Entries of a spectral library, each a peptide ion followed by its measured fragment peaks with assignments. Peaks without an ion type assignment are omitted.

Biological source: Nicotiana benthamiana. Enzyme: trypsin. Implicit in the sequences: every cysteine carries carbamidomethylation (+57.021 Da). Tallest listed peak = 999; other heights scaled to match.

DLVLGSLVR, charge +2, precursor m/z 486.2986
743.477=668 y_7
644.408=999 y_6
627.385=44 y_6-NH3
626.396=19 y_6-H2O
531.324=601 y_5
474.306=23 y_4
328.184=73 b_3
201.125=66 a_2
Certainty: almost certain, 99%